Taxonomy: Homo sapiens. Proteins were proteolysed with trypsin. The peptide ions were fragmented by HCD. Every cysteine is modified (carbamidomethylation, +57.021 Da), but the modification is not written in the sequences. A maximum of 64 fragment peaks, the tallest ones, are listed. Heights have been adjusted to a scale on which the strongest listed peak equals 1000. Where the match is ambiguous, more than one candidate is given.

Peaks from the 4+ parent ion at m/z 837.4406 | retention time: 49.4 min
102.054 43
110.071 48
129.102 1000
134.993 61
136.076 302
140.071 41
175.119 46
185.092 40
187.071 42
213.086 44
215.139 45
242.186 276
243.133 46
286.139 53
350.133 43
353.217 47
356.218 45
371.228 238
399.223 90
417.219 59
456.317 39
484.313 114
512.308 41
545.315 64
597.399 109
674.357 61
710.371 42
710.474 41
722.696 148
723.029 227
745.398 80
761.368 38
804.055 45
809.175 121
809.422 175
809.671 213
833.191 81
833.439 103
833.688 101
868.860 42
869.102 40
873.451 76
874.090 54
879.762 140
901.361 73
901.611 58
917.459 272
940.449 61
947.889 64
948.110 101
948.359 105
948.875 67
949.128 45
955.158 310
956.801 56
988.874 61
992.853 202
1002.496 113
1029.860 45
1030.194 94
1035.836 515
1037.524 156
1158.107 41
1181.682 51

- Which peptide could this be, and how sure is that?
  LKEILLQVEDERKMAEQYKEQAEKGNAR (prob. 0.99)

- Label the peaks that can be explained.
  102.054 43 [imm E]
110.071 48 [unassigned]
129.102 1000 [unassigned]
134.993 61 [unassigned]
136.076 302 [imm Y]
140.071 41 [unassigned]
175.119 46 [y1]
185.092 40 [unassigned]
187.071 42 [unassigned]
213.086 44 [unassigned]
215.139 45 [unassigned]
242.186 276 [b2]
243.133 46 [unassigned]
286.139 53 [unassigned]
350.133 43 [unassigned]
353.217 47 [b3-H2O]
356.218 45 [internal-EIL]
371.228 238 [b3]
399.223 90 [unassigned]
417.219 59 [y4]
456.317 39 [a4]
484.313 114 [b4]
512.308 41 [unassigned]
545.315 64 [y5]
597.399 109 [b5]
674.357 61 [y6]
710.371 42 [unassigned]
710.474 41 [b6]
722.696 148 [y18^3]
723.029 227 [y18^3 iso1]
745.398 80 [y7]
761.368 38 [unassigned]
804.055 45 [y20^3]
809.175 121 [y27^4]
809.422 175 [y27^4 iso1]
809.671 213 [y27^4 iso2]
833.191 81 [prec-NH3^4]
833.439 103 [prec-NH3^4 iso1]
833.688 101 [prec-NH3^4 iso2]
868.860 42 [unassigned]
869.102 40 [unassigned]
873.451 76 [y8]
874.090 54 [unassigned]
879.762 140 [y22^3]
901.361 73 [unassigned]
901.611 58 [unassigned]
917.459 272 [y23^3]
940.449 61 [unassigned]
947.889 64 [unassigned]
948.110 101 [unassigned]
948.359 105 [unassigned]
948.875 67 [unassigned]
949.128 45 [unassigned]
955.158 310 [y24^3]
956.801 56 [unassigned]
988.874 61 [unassigned]
992.853 202 [y25^3]
1002.496 113 [y9]
1029.860 45 [unassigned]
1030.194 94 [unassigned]
1035.836 515 [unassigned]
1037.524 156 [unassigned]
1158.107 41 [unassigned]
1181.682 51 [b10]